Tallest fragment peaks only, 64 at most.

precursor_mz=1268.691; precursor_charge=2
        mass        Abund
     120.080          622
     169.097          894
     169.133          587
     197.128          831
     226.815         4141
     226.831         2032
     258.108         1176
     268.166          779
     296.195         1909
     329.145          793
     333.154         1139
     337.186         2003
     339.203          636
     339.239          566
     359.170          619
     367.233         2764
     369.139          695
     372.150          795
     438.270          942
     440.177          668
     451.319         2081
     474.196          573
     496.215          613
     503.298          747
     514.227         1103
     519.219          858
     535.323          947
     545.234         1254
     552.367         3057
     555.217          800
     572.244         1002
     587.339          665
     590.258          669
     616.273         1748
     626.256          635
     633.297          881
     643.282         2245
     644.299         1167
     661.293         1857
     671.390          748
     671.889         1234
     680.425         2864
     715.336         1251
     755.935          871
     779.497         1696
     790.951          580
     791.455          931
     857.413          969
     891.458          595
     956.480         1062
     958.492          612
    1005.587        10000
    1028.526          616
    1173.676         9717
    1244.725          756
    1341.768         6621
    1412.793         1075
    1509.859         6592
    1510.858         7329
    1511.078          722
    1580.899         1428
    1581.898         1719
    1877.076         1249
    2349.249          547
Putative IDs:
#1 FGQGEAAPVVAPAPAPAPEVQTK[+304.2071] [99%]
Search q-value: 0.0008
Ion assignments: imm. F = 120.080, internal-AP = 169.097, internal-PV-CO = 169.133, internal-PV = 197.128, internal-GEA = 258.108, internal-APV = 268.166, internal-PVV = 296.195, internal-GEAA = 329.145, b3 = 333.154, internal-APAP = 337.186, internal-AAPV = 339.203, internal-APVV = 367.233, internal-GQGE = 372.150, y1 = 451.319, b5 = 519.219, internal-PVVAPA = 535.323, y2 = 552.367, b6-H2O = 572.244, b6 = 590.258, a7 = 633.297, b7-H2O = 643.282, b7 = 661.293, y3 = 680.425, y4 = 779.497, y13++ = 790.951, y13++ isotope = 791.455, b9 = 857.413, b10 = 956.480, y6 = 1005.587, y8 = 1173.676, y9 = 1244.725, y10 = 1341.768, y11 = 1412.793, y12 = 1509.859, y12 isotope = 1510.858, y13 = 1580.899, y13 isotope = 1581.898

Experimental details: For digestion, trypsin was used. Data were collected on Orbitrap Fusion Lumos.